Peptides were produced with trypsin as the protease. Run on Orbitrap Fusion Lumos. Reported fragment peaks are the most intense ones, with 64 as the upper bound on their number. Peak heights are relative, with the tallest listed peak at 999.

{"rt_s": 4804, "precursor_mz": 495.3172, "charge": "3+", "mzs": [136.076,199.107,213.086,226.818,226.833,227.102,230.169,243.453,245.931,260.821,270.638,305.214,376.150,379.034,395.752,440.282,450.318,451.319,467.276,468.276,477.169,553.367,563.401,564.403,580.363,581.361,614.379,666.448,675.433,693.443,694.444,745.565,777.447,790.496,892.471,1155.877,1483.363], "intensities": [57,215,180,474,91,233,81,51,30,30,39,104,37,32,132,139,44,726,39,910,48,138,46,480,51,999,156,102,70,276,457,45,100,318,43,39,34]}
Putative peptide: (tmtpro)-YIIPELK(tmtpro)
Assignment confidence: 99%
Lower-ranked matches: none found
Monoisotopic mass: 1482.9307 Da
Precursor mass error: -0.6 ppm
Backbone bonds with an ion: 6 of 6
Measured neutral mass: 1482.930 Da
Peak identities:
  136.076 Y immonium
  199.107 int. PE-CO
  227.102 int. PE
  305.214 cleaved tag
  395.752 y4++
  440.282 a1
  451.319 y1
  468.276 b1
  553.367 a2
  564.403 y2
  581.361 b2
  666.448 a3
  675.433 y3-H2O
  693.443 y3
  694.444 b3
  790.496 y4